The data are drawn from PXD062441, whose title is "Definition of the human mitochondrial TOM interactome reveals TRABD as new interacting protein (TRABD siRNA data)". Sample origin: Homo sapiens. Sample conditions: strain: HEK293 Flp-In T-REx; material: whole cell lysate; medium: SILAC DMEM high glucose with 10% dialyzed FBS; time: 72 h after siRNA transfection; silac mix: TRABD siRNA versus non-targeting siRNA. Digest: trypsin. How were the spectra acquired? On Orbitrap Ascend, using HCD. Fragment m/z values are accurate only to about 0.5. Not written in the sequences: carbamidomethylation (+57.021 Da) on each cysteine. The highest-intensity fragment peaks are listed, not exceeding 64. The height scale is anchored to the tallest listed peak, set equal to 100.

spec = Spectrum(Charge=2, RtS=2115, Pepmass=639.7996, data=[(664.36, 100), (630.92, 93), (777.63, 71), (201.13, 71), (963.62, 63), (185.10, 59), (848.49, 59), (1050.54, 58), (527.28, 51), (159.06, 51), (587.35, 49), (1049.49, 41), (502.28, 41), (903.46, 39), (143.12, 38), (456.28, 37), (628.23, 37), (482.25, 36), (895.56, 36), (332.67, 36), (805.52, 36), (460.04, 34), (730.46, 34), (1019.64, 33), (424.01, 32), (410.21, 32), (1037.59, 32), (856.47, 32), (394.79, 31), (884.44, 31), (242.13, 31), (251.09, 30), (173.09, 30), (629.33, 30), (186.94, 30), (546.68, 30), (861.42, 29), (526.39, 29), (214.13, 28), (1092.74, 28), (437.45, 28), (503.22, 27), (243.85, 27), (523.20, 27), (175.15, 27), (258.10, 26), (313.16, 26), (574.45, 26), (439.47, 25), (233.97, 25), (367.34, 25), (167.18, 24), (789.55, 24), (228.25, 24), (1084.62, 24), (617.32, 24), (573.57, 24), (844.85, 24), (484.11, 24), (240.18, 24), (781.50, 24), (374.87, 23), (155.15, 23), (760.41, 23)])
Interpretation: DAEDALHNLDR[Label:13C(6)15N(4)]
Estimated probability: 99%
Modified residues: a heavy SILAC label on R11
Error: -2.3 ppm
Source protein: Serine/arginine-rich splicing factor 10 (SRSF10, O75494)
Residues: 63-73
Taxon: Homo sapiens
Order not shown by the fragments: D1-A2, N8-D10
Explained peaks: 664.36: y5, 630.92: precursor-H2O²⁺, 777.63: y6, 963.62: y8, 185.10: y1, 848.49: y7, 527.28: y4, 159.06: a2, 502.28: b5, 482.25: y8²⁺, 332.67: y5²⁺, 186.94: b2, 1092.74: y9, 167.18: y1-H2O, 484.11: b5-H2O, 760.41: y6-NH3